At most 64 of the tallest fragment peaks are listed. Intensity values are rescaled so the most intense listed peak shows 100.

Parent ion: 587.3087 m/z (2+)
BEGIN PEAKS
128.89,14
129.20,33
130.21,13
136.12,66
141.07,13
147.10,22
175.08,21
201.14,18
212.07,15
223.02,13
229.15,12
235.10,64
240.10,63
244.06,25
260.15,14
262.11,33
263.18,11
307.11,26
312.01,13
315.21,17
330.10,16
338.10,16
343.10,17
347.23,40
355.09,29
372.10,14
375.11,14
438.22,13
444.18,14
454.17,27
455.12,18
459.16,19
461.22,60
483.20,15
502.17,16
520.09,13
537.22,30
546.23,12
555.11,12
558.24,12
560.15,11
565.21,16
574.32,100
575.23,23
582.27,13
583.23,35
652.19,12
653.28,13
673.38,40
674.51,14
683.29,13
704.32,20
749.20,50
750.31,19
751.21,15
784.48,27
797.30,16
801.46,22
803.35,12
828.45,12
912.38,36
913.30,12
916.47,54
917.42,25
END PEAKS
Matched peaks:
mz,ion
147.10,y1
260.15,y2
347.23,y3
461.22,y4
574.32,y5
673.38,y6
801.46,y7
916.47,y8
444.18,y4-17
784.48,y7-17
240.10,b2-18
355.09,b3-18
483.20,b4-18
582.27,b5-18
583.23,b5-17
575.23,y5+i
674.51,y6+i
917.42,y8+i
Best candidate: EQDQVLNSLK
Chance of being right: 99%
Precursor mass error: -0.7 ppm; Matched intensity: 40%; Source protein: ORC1/DEAH AAA+ ATPase domain-containing protein (Tery_1783, Q114N2); Residues: 865-874; Neutral mass: 1172.603 Da

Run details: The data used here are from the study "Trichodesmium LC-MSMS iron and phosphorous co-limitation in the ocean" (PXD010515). Origin (species): Trichodesmium erythraeum IMS101. Experimental condition: strain: IMS101. Proteolysis was carried out with trypsin. MS instrument: Orbitrap Fusion. MS2 resolution: low (0.5 m/z tolerance).